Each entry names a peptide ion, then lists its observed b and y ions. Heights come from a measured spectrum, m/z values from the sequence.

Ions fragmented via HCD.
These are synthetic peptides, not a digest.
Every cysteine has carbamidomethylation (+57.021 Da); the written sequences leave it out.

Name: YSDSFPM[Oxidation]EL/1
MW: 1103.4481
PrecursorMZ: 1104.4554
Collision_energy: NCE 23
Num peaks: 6
505.233 100 y4
600.230 2 b5
652.301 6 y5
739.333 1 y6
844.318 2 b7
973.361 5 b8

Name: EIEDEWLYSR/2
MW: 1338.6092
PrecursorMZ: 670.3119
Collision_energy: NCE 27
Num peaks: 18
175.119 7 y1
243.134 25 b2
262.151 35 y2
362.692 2 y5^2
372.177 4 b3
425.214 80 y3
487.203 4 b4
538.298 68 y4
549.249 2 y8^2
605.791 2 y9^2
616.246 3 b5
724.378 76 y5
802.325 4 b6
853.420 34 y6
915.409 2 b7
968.447 62 y7
1097.490 100 y8
1210.574 1 y9

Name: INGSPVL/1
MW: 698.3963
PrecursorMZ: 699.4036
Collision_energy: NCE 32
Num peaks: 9
228.134 10 b2
231.170 9 y2
285.156 11 b3
328.223 100 y3
372.188 9 b4
415.255 8 y4
469.241 2 b5
472.277 2 y5
568.309 8 b6

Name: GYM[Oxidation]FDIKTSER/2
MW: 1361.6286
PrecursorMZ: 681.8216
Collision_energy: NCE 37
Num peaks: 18
175.119 58 y1
221.092 71 b2
304.162 5 y2
310.672 4 y5^2
367.214 10 y6^2
368.127 27 b3
391.194 23 y3
424.727 9 y7^2
492.241 76 y4
498.261 15 y8^2
571.779 13 y9^2
620.336 99 y5
630.223 3 b5
653.311 3 y10^2
733.420 100 y6
848.447 80 y7
995.516 69 y8
1142.551 4 y9

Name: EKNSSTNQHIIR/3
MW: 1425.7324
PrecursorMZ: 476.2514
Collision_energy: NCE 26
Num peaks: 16
175.119 9 y1
258.145 3 b2
269.677 12 y4^2
288.203 15 y2
372.188 3 b3
390.727 6 y6^2
401.287 21 y3
484.767 24 y8^2
528.283 48 y9^2
538.346 27 y4
585.305 100 y10^2
649.352 3 y11^2
666.405 9 y5
780.448 6 y6
881.495 6 y7
968.527 6 y8

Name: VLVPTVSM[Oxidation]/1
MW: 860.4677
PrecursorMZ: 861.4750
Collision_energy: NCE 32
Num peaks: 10
166.053 8 y1
213.160 21 b2
253.085 27 y2
312.228 8 b3
352.154 15 y3
453.201 5 y4
510.329 9 b5
550.254 100 y5
609.397 2 b6
649.323 9 y6

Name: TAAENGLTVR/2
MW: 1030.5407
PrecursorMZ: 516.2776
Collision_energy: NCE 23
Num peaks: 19
173.092 63 b2
175.119 6 y1
244.129 24 b3
274.187 4 y2
330.195 1 y6^2
373.172 15 b4
375.235 18 y3
394.717 1 y7^2
430.235 35 y8^2
465.754 9 y9^2
487.215 6 b5
488.319 8 y4
544.236 2 b6
545.341 25 y5
657.320 2 b7
659.383 48 y6
788.426 40 y7
859.463 100 y8
930.500 5 y9

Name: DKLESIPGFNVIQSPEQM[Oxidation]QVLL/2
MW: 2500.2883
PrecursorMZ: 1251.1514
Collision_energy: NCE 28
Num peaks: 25
244.129 3 b2
245.186 1 y2
357.213 5 b3
472.313 4 y4
486.256 9 b4
573.288 12 b5
619.348 6 y5
686.372 100 b6
747.407 4 y6
783.425 4 b7
840.446 3 b8
973.502 30 y8
987.515 13 b9
1015.499 6 b18^2
1060.534 24 y9
1079.528 9 b19^2
1101.557 7 b10
1129.062 24 b20^2
1185.604 5 b21^2
1188.593 12 y10
1200.626 14 b11
1301.677 4 y11
1313.710 15 b12
1441.769 10 b13
1528.801 4 b14

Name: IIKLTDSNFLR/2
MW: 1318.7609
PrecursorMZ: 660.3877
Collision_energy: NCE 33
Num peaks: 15
175.119 10 y1
227.175 11 b2
288.203 2 y2
355.270 7 b3
435.271 2 y3
468.354 15 b4
547.304 71 y9^2
549.314 3 y4
603.846 11 y10^2
636.346 38 y5
751.373 21 y6
852.421 94 y7
965.505 100 y8
1093.600 56 y9
1206.684 3 y10